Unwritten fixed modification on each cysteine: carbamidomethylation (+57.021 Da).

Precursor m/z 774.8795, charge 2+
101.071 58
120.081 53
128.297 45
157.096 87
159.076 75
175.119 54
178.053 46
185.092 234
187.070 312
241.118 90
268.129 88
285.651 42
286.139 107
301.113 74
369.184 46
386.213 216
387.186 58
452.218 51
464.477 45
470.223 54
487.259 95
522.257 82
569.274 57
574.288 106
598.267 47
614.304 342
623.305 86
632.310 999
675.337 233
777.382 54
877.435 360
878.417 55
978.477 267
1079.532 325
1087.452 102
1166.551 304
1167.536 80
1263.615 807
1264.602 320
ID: DAVPSTTTTTSTPNR [very high]
PTMs: none | Monoisotopic mass: 1547.7427 Da | Matched intensity: 76% | Species: Dictyostelium discoideum | Residues the ladder does not order: D1-A2, P13-N14
Identified fragments:
101.071 58 unknown
120.081 53 unknown
128.297 45 unknown
157.096 87 PS-CO internal
159.076 75 a2
175.119 54 y1
178.053 46 unknown
185.092 234 PS internal
187.070 312 b2
241.118 90 unknown
268.129 88 b3-H2O
285.651 42 unknown
286.139 107 b3
301.113 74 unknown
369.184 46 y3-NH3
386.213 216 y3
387.186 58 PSTT internal
452.218 51 b5-H2O
464.477 45 unknown
470.223 54 b5
487.259 95 y4
522.257 82 unknown
569.274 57 unknown
574.288 106 y5
598.267 47 unknown
614.304 342 unknown
623.305 86 y12-H2O^2+
632.310 999 y12^2+
675.337 233 y6
777.382 54 unknown
877.435 360 y8
878.417 55 unknown
978.477 267 y9
1079.532 325 y10
1087.452 102 unknown
1166.551 304 y11
1167.536 80 unknown
1263.615 807 y12
1264.602 320 unknown

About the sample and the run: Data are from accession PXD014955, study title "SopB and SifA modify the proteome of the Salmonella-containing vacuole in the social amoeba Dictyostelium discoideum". Species in the dataset: Dictyostelium discoideum and Salmonella enterica subsp. enterica serovar Typhimurium str. 14028S. The protein sample was treated with trypsin for digestion. The instrument in this experiment was Q Exactive; ions were fragmented by HCD.